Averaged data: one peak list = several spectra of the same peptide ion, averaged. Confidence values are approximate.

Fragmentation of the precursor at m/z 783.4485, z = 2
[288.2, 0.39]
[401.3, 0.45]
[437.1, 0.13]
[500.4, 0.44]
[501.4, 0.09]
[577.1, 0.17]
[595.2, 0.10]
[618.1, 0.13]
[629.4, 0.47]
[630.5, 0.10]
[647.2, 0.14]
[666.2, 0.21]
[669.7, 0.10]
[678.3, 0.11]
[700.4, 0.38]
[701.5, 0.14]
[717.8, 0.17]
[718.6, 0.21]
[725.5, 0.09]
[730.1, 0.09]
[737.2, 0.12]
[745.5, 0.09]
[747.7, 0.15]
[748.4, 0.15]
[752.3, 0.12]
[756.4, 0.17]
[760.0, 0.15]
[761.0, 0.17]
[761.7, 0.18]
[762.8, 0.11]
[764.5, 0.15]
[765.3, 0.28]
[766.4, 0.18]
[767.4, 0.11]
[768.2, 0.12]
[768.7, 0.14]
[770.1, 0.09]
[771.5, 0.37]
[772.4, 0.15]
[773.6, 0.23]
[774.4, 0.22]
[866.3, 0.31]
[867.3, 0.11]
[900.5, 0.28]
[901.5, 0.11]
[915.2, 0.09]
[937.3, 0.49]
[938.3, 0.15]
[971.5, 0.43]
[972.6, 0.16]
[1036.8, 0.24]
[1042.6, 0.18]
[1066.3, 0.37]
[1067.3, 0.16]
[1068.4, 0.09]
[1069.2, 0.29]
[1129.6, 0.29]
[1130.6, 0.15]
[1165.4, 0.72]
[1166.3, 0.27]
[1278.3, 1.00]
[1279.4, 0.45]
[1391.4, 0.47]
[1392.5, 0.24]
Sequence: Q(-17.03)VLLSAAEAAEVILR
How sure: 99%
Mods: cyclisation to pyroglutamate on Q1 | Formula: C70H120N18O22 | Protein: T-complex protein 1 subunit beta (Cct2, Q5XIM9)
Identified fragments: 288.2 is y2; 401.3 is y3; 500.4 is y4; 629.4 is y5; 700.4 is y6; 771.5 is y7; 900.5 is y8; 971.5 is y9; 1042.6 is y10; 1129.6 is y11; 678.3 is y13^2; 437.1 is b4; 595.2 is b6; 666.2 is b7; 866.3 is b9; 937.3 is b10; 1066.3 is b11; 1165.4 is b12; 501.4 is y4+i; 630.5 is y5+i; 701.5 is y6+i; 772.4 is y7+i; 867.3 is b9+i; 901.5 is y8+i; 938.3 is b10+i; 972.6 is y9+i; 1067.3 is b11+i; 1130.6 is y11+i; 1166.3 is b12+i

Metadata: This sample is of Rattus norvegicus origin. The data were collected using CID fragmentation. Fragments were measured at unit resolution, so match them within 0.5 m/z.